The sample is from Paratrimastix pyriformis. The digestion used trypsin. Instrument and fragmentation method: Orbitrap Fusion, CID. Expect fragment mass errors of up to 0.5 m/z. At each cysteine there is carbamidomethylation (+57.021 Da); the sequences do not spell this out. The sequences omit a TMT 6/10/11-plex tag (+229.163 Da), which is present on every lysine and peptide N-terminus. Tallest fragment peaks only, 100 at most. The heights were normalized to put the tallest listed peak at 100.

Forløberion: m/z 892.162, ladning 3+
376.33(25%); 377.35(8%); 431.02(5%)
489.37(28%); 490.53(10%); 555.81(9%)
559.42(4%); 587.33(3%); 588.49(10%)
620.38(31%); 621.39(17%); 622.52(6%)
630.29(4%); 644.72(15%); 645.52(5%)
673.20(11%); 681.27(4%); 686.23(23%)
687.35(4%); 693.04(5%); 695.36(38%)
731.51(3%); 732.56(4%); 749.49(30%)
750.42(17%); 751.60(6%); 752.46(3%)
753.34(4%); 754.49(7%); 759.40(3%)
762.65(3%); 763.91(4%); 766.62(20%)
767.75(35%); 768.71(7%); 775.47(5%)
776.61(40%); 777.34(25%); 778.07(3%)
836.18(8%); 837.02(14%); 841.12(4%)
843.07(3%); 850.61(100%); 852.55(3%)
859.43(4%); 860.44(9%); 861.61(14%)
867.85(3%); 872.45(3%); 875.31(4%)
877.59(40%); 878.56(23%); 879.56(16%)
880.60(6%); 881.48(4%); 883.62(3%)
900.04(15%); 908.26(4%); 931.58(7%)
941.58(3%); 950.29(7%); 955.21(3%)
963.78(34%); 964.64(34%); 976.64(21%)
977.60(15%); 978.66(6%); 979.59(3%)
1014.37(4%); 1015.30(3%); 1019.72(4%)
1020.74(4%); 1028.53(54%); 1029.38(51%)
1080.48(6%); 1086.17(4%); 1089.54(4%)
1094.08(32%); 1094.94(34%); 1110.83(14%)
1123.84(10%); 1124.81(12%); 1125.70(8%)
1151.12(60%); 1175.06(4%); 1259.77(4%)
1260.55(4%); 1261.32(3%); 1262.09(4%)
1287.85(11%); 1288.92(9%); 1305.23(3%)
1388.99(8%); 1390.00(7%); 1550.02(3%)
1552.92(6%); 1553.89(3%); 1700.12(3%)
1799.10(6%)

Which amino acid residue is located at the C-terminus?
That is lysine (K).

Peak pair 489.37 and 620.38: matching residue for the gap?
The spacing comes out at 131.01. That corresponds to methionine (M), residue mass 131.04.

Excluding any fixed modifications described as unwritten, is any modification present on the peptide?
None.

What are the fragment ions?
376.33 y1 | 489.37 y2 | 620.38 y3 | 749.49 y4 | 877.59 y5 | 976.64 y6 | 1123.84 y7 | 559.42 b8^2 | 1287.85 b10 | 644.72 b10^2 | 695.36 b11^2 | 776.61 b12^2 | 963.78 b15^2 | 1028.53 b16^2 | 731.51 y4-H2O | 377.35 y1 M+1 | 490.53 y2 M+1 | 750.42 y4 M+1 | 878.56 y5 M+1 | 977.60 y6 M+1 | 1288.92 b10 M+1

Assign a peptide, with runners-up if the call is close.
IRPEATGYGLTYFVQEMLK, 99%

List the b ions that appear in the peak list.
b8, b10, b11, b12, b15 and b16.

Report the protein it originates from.
Glutamate dehydrogenase (PAPYR_6291, A0ABQ8UHX7), residues 204 to 222; number of other genes with the same peptide: 1.